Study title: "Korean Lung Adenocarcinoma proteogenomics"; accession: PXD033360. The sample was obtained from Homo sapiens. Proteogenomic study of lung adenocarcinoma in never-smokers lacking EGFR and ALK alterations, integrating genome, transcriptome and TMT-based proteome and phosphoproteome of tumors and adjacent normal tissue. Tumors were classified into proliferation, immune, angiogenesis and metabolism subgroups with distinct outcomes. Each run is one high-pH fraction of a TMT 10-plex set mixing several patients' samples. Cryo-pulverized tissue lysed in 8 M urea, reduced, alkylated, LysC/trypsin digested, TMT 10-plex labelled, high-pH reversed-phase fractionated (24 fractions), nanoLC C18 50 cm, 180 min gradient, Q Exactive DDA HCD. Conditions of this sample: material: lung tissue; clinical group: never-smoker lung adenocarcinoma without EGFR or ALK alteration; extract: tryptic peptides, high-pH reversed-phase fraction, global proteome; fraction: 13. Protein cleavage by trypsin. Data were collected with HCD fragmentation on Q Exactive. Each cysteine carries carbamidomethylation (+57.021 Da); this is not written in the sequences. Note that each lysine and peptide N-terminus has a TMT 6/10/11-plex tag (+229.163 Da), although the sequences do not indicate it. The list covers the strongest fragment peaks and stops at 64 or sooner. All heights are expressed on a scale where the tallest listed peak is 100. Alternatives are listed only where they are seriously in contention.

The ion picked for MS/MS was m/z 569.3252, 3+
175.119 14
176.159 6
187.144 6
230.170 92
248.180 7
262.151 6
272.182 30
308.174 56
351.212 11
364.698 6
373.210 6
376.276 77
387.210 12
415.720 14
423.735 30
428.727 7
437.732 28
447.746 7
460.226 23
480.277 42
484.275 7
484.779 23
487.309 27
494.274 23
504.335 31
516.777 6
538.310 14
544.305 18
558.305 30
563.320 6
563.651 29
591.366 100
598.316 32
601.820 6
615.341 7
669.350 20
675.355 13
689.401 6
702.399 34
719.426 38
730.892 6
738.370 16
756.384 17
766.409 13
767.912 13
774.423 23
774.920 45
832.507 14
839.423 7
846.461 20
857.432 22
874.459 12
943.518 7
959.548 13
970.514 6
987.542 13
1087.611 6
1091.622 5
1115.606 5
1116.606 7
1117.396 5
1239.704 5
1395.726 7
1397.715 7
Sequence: NRDASTLQSQK 0.99
Elemental formula: C65[13C]8H126N20[15N]2O24 | Calculated mass: 1704.9524 Da | Mass error: +0.8 ppm | Bonds covered: 7 of 10 | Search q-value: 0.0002 | Organism: Homo sapiens | Precursor neutral mass: 1704.954 Da | Residues the ladder does not order: N1-D3, A4-S5
Peak annotations: intact tag (230.170); b_3 2+ (308.174); y_4-H2O 2+ (351.212); int ASTL (373.210); y_1 (376.276); b_5 2+ (387.210); b_6-H2O 2+ (428.727); b_6 2+ (437.732); y_2-NH3 (487.309); b_7 2+ (494.274); y_2 (504.335); b_8 2+ (558.305); prec-H2O 3+ (563.320); prec-NH3 3+ (563.651); y_3 (591.366); b_3-NH3 (598.316); b_9 2+ (601.820); b_3 (615.341); b_4-NH3 (669.350); y_4-NH3 (702.399); y_4 (719.426); b_5-NH3 (756.384); y_5 (832.507); a_6 (846.461); b_6-NH3 (857.432); b_6 (874.459); a_7 (959.548); b_7-NH3 (970.514); b_7 (987.542); a_8 (1087.611); y_8 (1091.622); b_8 (1115.606); b_8 M+1 (1116.606)